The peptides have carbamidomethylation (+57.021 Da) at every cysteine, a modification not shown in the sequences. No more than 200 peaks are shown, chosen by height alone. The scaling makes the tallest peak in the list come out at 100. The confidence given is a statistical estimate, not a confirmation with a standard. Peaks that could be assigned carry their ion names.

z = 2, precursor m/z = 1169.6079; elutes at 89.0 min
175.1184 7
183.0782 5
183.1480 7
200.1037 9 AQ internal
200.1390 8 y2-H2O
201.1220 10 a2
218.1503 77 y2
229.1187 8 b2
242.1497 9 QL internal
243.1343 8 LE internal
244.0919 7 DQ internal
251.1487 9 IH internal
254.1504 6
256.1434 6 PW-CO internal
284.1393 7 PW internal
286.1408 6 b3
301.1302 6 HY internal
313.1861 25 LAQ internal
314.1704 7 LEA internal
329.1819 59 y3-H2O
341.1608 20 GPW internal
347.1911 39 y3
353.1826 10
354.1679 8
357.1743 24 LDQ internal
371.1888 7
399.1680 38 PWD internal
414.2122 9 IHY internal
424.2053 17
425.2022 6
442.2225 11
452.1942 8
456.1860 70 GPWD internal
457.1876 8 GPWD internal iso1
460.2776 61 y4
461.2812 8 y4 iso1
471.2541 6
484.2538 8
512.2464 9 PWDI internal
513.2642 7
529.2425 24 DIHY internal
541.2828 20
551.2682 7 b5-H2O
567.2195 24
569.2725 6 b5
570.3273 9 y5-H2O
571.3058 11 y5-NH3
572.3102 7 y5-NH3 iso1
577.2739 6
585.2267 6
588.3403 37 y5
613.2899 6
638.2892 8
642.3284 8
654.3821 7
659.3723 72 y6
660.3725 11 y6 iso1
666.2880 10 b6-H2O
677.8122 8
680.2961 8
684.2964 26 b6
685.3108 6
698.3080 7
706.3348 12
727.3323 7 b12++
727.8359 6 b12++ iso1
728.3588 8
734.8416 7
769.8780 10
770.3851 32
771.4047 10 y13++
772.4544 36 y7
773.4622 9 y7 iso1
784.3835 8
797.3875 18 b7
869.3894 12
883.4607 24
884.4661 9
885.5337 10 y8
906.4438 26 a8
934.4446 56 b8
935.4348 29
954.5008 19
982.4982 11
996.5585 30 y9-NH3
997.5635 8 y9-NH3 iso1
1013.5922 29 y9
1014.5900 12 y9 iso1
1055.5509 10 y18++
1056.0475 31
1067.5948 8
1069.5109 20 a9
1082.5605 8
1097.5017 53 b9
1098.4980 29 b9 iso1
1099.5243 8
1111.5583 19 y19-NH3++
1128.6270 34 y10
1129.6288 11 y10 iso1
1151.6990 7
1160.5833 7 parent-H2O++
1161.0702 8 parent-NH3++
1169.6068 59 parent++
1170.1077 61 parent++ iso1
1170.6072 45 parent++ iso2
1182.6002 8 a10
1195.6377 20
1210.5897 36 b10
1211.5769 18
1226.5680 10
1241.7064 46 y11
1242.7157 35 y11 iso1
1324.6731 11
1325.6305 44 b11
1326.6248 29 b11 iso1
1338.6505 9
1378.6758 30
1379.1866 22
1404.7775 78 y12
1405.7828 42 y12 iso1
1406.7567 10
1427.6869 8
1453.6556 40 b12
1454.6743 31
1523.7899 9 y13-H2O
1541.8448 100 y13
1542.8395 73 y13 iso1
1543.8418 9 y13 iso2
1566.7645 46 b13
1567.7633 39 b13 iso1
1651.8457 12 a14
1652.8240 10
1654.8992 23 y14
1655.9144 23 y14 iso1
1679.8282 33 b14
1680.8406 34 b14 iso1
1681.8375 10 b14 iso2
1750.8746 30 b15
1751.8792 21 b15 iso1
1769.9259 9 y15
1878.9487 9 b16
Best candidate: VEGPWDIHYLDQLLAQLEAK
Confidence: 99%
Other contenders: none found
PTMs: none | Precursor error: +0.3 ppm | Measured neutral mass: 2337.201 Da

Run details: Sample source (organism): Hyphomicrobium sp. MC8b. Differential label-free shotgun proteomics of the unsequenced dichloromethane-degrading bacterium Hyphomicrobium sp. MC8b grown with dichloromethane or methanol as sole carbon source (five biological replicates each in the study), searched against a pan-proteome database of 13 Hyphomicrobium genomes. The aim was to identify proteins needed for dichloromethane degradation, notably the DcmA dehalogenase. Conditions of this sample: strain: MC8b; material: cells; medium: mineral minimal medium; time: exponential phase; genome: PRJEB40967. Enzyme: trypsin. These spectra were measured on Q Exactive HF.